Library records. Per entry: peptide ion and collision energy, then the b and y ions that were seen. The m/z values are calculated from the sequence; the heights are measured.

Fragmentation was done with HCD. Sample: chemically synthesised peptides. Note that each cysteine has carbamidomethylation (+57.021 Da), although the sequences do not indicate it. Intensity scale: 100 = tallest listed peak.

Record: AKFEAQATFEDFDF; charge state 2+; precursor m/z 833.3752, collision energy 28
166.0863/44 [y_1]  200.1394/42 [b_2]  281.1132/100 [y_2]  428.1816/9 [y_3]  476.2504/39 [b_4]  547.2875/38 [b_5]
619.7880/12 [b_11^2]  675.3461/71 [b_6]  693.3223/15 [b_12^2]  746.3832/87 [b_7]  750.8357/12 [b_13^2]  847.4308/34 [b_8]
994.4993/29 [b_9]  1123.5419/35 [b_10]  1238.5688/61 [b_11]  1385.6372/29 [b_12]  1500.6642/25 [b_13]

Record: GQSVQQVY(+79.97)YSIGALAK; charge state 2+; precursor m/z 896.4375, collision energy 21
147.1128/9 [y_1]  186.0873/9 [b_2]  218.1499/18 [y_2]  273.1194/11 [b_3]  331.2340/15 [y_3]  372.1878/27 [b_4]
402.2711/8 [y_4]  459.2926/37 [y_5]  500.2463/28 [b_5]  572.3766/14 [y_6]  628.3049/24 [b_6]  646.8179/4 [y_11^2]
659.4086/22 [y_7]  710.8472/76 [y_12^2]  727.3734/40 [b_7]  760.3815/33 [y_13^2]  803.8975/82 [y_14^2]  822.4720/31 [y_8]
867.9268/9 [y_15^2]  970.4030/19 [b_8]  1065.5016/100 [y_9]  1133.4663/12 [b_9]  1164.5701/54 [y_10]  1292.6287/36 [y_11]
1333.5824/9 [b_11]  1420.6873/25 [y_12]  1461.6410/10 [b_13]  1574.7251/4 [b_14]

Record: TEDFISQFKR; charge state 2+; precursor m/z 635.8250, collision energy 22
175.1190/19 [y_1]  231.0975/42 [b_2]  303.2139/7 [y_2]  346.1245/38 [b_3]  450.2823/10 [y_3]  463.2664/31 [y_7^2]
493.1929/32 [b_4]  520.7798/85 [y_8^2]  578.3409/7 [y_4]  585.3011/15 [y_9^2]  606.2770/17 [b_5]  665.3729/100 [y_5]
693.3090/3 [b_6]  778.4570/46 [y_6]  821.3676/4 [b_7]  925.5254/22 [y_7]  968.4360/5 [b_8]  1040.5524/52 [y_8]
1096.5310/3 [b_9]

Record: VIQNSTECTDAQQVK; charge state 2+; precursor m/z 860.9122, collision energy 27
147.1128/24 [y_1]  213.1598/40 [b_2]  246.1812/25 [y_2]  341.2183/58 [b_3]  374.2398/24 [y_3]  455.2613/20 [b_4]
502.2984/20 [y_4]  542.2933/22 [b_5]  573.3355/29 [y_5]  688.3624/27 [y_6]  690.8066/9 [y_12^2]  754.8359/100 [y_13^2]
772.3835/9 [b_7]  789.4101/31 [y_7]  811.3779/13 [y_14^2]  932.4142/9 [b_8]  949.4407/67 [y_8]  1033.4619/4 [b_9]
1078.4834/56 [y_9]  1179.5310/60 [y_10]  1219.5260/4 [b_11]  1266.5631/45 [y_11]  1380.6060/56 [y_12]  1508.6646/11 [y_13]

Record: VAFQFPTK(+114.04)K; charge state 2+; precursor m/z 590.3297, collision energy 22
147.1128/7 [y_1]  171.1128/15 [b_2]  318.1812/14 [b_3]  389.2507/2 [y_2]  431.7427/7 [y_6^2]  446.2398/24 [b_4]
490.2984/4 [y_3]  505.2769/96 [y_7^2]  540.7955/20 [y_8^2]  587.3511/100 [y_4]  593.3082/31 [b_5]  734.4196/64 [y_5]
862.4781/23 [y_6]  1009.5466/17 [y_7]  1033.5465/6 [b_8]  1080.5836/3 [y_8]

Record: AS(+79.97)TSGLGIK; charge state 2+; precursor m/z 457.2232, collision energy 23
147.1128/26 [y_1]  239.0428/32 [b_2]  260.1969/6 [y_2]  317.2183/15 [y_3]  338.2054/12 [y_7^2]  430.3024/6 [y_4]
487.3239/33 [y_5]  574.3559/100 [y_6]  675.4036/67 [y_7]  842.4019/21 [y_8]

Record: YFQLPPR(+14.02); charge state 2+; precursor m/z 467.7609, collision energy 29
189.1346/19 [y_1]  286.1874/8 [y_2]  311.1390/20 [b_2]  312.6950/1 [y_5^2]  383.2401/100 [y_3]  386.2292/3 [y_6^2]
439.1976/24 [b_3]  496.3242/62 [y_4]  552.2817/2 [b_4]  624.3828/89 [y_5]  771.4512/12 [y_6]

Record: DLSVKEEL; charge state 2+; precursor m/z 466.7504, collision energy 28
132.1019/22 [y_1]  229.1183/39 [b_2]  316.1503/7 [b_3]  518.2820/33 [y_4]  617.3505/20 [y_5]  672.3563/4 [b_6]
704.3825/100 [y_6]  801.3989/11 [b_7]

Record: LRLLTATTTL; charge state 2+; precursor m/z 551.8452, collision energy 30
132.1019/30 [y_1]  233.1496/100 [y_2]  270.1924/4 [b_2]  334.1973/9 [y_3]  334.7263/5 [b_6^2]  383.2765/2 [b_3]
385.2502/10 [b_7^2]  435.2449/3 [y_4]  496.3606/17 [b_4]  597.4083/17 [b_5]  668.4454/45 [b_6]  769.4930/58 [b_7]
870.5407/67 [b_8]  971.5884/26 [b_9]